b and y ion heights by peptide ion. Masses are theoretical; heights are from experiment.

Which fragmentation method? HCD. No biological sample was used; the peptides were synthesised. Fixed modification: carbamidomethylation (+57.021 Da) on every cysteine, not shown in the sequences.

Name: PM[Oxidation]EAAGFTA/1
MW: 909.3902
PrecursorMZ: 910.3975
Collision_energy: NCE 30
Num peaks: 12
191.103 4 y2
245.095 69 b2
338.171 2 y3
374.138 100 b3
445.175 99 b4
466.230 4 y5
516.212 46 b5
537.267 4 y6
573.234 17 b6
666.309 4 y7
720.302 21 b7
821.350 8 b8

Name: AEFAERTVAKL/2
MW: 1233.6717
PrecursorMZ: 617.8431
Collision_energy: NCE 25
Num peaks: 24
132.102 2 y1
201.087 23 b2
260.197 29 y2
331.234 18 y3
348.155 12 b3
403.196 2 b7 2+
419.193 4 b4
430.302 2 y4
444.269 1 y8 2+
452.730 3 b8 2+
488.248 3 b9 2+
517.803 50 y9 2+
531.350 2 y5
548.235 3 b5
552.296 21 b10 2+
582.325 9 y10 2+
687.451 8 y6
805.384 6 b7
816.494 8 y7
887.531 12 y8
904.452 53 b8
975.489 100 b9
1034.599 17 y9
1103.584 4 b10

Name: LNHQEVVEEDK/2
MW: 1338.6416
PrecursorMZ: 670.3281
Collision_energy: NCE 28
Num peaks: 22
147.113 13 y1
228.134 5 b2
262.140 27 y2
365.193 21 b3
391.182 11 y3
493.252 8 b4
520.225 15 y4
539.762 3 b9 2+
556.765 100 y9 2+
597.275 4 b10 2+
613.786 27 y10 2+
619.293 18 y5
622.294 9 b5
718.362 9 y6
721.363 13 b6
820.431 9 b7
847.404 21 y7
949.474 5 b8
975.463 25 y8
1078.516 4 b9
1112.522 10 y9
1193.543 4 b10

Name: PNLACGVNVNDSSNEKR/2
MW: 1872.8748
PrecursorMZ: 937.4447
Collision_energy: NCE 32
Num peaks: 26
175.119 28 y1
212.103 100 b2
303.214 19 y2
325.187 78 b3
396.224 27 b4
546.299 6 y4
556.255 11 b5
613.276 11 b6
633.331 6 y5
712.345 8 b7
720.363 49 y6
739.836 10 y13 2+
775.355 5 y14 2+
826.388 5 b8
831.897 11 y15 2+
835.390 19 y7
888.918 9 y16 2+
925.456 7 b9
949.433 47 y8
1048.502 24 y9
1162.545 77 y10
1261.613 19 y11
1318.635 58 y12
1478.665 74 y13
1549.702 38 y14
1662.786 14 y15

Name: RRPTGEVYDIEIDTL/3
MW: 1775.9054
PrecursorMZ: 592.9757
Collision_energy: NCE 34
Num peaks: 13
132.102 9 y1
233.150 13 y2
313.210 2 b2
349.191 3 b6 2+
398.725 3 b7 2+
480.257 4 b8 2+
537.770 100 b9 2+
594.312 19 b10 2+
658.833 83 b11 2+
715.375 6 b12 2+
772.889 34 b13 2+
823.413 2 b14 2+
1316.659 1 b11

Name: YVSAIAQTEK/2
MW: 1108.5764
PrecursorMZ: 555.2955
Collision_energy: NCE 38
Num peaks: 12
147.113 24 y1
263.139 44 b2
276.155 15 y2
350.171 10 b3
377.203 73 y3
421.208 3 b4
505.262 29 y4
576.299 89 y5
689.383 33 y6
760.420 21 y7
847.452 100 y8
946.520 8 y9

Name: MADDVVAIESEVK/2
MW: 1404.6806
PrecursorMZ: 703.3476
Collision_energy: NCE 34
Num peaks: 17
147.113 19 y1
203.085 55 b2
246.181 31 y2
318.112 35 b3
375.224 10 y3
433.139 67 b4
462.256 52 y4
532.207 16 b5
591.298 48 y5
631.276 1 b6
704.383 40 y6
775.420 91 y7
874.488 100 y8
973.556 19 y9
1088.583 14 y10
1203.610 27 y11
1274.647 16 y12

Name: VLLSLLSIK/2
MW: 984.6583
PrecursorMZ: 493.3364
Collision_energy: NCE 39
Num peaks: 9
147.113 33 y1
213.160 84 b2
260.197 26 y2
347.229 70 y3
460.313 37 y4
573.397 22 y5
660.429 79 y6
773.513 100 y7
886.597 20 y8

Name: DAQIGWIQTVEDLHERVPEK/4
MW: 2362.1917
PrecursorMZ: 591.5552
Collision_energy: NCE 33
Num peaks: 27
147.113 14 y1
187.071 33 b2
315.130 39 b3
373.208 36 y3
428.214 9 b4
447.743 11 y7 2+
472.277 3 y4
485.235 15 b5
504.285 17 y8 2+
527.274 3 y13 3+
561.799 15 y9 2+
626.320 39 y10 2+
628.378 14 y5
671.315 23 b6
675.854 36 y11 2+
726.378 100 y12 2+
757.420 16 y6
784.399 3 b7
790.407 49 y13 2+
846.949 30 y14 2+
894.479 19 y7
939.989 3 y15 2+
968.500 14 y16 2+
1007.563 9 y8
1122.590 9 y9
1251.633 11 y10
1350.701 3 y11

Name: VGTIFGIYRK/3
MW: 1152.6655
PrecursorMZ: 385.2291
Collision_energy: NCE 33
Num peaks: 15
147.113 7 y1
157.097 7 b2
233.642 1 y3 2+
258.145 4 b3
290.184 2 y4 2+
303.214 4 y2
318.695 4 y5 2+
392.229 15 y6 2+
448.771 3 y7 2+
466.277 26 y3
527.806 2 y9 2+
579.361 12 y4
636.383 95 y5
783.451 100 y6
896.535 10 y7

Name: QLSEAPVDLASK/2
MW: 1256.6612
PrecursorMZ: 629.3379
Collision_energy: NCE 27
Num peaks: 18
147.113 6 y1
234.145 11 y2
242.150 34 b2
305.182 9 y3
329.182 6 b3
365.211 15 y7 2+
400.729 6 y8 2+
418.266 13 y4
458.225 2 b4
508.767 2 y10 2+
529.262 4 b5
533.293 11 y5
632.361 4 y6
729.414 100 y7
800.451 34 y8
929.494 11 y9
1016.526 55 y10
1129.610 4 y11

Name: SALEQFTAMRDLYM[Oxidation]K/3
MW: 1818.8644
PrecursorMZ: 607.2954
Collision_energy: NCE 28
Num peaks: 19
147.113 7 y1
159.076 33 b2
272.160 14 b3
294.148 8 y2
401.203 5 b4
457.212 3 y3
522.254 8 y8 2+
570.296 5 y4
572.778 16 y9 2+
646.312 39 y10 2+
710.342 76 y11 2+
774.863 100 y12 2+
831.405 76 y13 2+
841.424 1 y6
866.923 5 y14 2+
979.455 1 b9
1043.501 3 y8
1144.549 4 y9
1291.617 4 y10

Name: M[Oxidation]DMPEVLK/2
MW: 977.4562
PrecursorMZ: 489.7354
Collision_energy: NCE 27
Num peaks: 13
147.113 19 y1
260.197 14 y2
263.070 33 b2
293.184 5 y5 2+
358.704 2 y6 2+
359.265 9 y3
394.110 32 b3
488.308 4 y4
585.361 100 y5
620.205 3 b5
716.401 33 y6
719.274 3 b6
831.428 21 y7

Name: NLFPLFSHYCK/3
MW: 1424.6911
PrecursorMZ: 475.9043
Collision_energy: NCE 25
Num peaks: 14
147.113 2 y1
228.134 16 b2
307.143 3 y2
375.203 9 b3
421.187 2 y6 2+
477.729 7 y7 2+
526.255 100 y8 2+
599.789 87 y9 2+
607.266 2 y4
656.331 2 y10 2+
694.298 6 y5
841.366 13 y6
954.450 7 y7
1051.503 2 y8